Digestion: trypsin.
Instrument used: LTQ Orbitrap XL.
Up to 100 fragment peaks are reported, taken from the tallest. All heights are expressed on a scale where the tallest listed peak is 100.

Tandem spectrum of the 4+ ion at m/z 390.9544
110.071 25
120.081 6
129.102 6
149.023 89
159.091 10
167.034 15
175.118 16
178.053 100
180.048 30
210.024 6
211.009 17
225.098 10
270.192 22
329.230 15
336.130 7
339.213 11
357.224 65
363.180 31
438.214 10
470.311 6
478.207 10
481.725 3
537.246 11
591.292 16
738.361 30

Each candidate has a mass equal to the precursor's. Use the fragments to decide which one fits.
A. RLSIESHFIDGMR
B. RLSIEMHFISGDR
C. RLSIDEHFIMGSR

Option A.

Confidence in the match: confident, 99%
Peak identities: y1 at 175.118; y3 at 363.180; y4 at 478.207; y5 at 591.292; y6 at 738.361; y7(2+) at 438.214; y8(2+) at 481.725; b2 at 270.192; b3 at 357.224; b4 at 470.311; y9-18(2+) at 537.246; b3-18 at 339.213; a3 at 329.230; internal SH at 225.098; immonium H at 110.071; immonium F at 120.081